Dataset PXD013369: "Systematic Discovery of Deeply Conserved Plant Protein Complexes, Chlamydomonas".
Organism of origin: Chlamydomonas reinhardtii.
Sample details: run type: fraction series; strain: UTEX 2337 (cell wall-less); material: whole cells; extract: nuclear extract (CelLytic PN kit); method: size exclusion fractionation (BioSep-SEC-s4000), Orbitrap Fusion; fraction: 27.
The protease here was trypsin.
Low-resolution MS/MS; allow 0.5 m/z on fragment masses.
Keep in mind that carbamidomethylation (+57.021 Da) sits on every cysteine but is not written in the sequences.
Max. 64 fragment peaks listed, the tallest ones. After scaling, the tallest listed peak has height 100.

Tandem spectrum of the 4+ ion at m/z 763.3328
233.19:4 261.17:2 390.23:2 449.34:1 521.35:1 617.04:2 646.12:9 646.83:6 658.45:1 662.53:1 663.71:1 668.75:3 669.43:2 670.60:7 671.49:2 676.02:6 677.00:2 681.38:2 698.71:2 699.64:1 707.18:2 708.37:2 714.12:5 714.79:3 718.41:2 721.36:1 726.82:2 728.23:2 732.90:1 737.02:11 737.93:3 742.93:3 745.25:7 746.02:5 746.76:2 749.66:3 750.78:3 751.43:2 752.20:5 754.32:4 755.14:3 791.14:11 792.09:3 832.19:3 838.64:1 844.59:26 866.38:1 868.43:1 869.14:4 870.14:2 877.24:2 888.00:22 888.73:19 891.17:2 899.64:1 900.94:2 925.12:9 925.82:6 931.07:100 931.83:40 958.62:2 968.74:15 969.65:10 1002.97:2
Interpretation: FIEMCVMMCADHGPCVSGAHNAIVTSR (prob. 85%)
Modifications: only the fixed ones
Calculated mass: 3049.3159 Da
Mass error: -4.5 ppm
Intensity explained: 39%
Cleavages seen: 4 of 26
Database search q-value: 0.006
Measured neutral mass: 3049.302 Da
Ion assignments: 968.74 [y9], 791.14 [y22 3+], 888.00 [y24 3+], 931.07 [y25 3+], 261.17 [b2], 390.23 [b3], 969.65 [y9 isotope]